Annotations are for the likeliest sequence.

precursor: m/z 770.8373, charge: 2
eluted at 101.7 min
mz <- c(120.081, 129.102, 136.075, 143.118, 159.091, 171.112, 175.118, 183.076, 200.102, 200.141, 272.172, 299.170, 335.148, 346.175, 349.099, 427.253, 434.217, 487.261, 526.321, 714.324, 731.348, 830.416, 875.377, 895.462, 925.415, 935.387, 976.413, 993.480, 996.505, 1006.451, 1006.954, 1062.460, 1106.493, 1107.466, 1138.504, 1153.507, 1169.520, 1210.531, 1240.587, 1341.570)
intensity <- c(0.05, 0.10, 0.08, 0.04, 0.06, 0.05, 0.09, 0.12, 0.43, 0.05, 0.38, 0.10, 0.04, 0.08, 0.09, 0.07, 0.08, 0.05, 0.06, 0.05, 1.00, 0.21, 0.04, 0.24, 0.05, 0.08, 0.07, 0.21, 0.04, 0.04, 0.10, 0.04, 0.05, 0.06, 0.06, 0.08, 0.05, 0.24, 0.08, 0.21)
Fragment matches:
- 136.075: imm. Y
- 175.118: y1
- 183.076: b2-NH3
- 200.102: b2
- 335.148: y2
- 349.099: internal MGC(cam)
- 434.217: y3
- 714.324: y6-NH3
- 731.348: y6
- 830.416: y7
- 993.480: y8
- 1107.466: b10
- 1153.507: y9
- 1210.531: y10
- 1341.570: y11
Top hit: AQMGC(cam)YVPAEVC(cam)R
Confidence in the match: high, 99%
Chemical formula: C63H101N19O20S3
Calculated monoisotopic mass: 1539.6632 Da
Explained intensity: 59%
Species: Homo sapiens
Measured neutral mass: 1539.660 Da
Order taken from the database: A1-Q2, P8-E10

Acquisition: The sample comes from Homo sapiens. Dissociation method: HCD.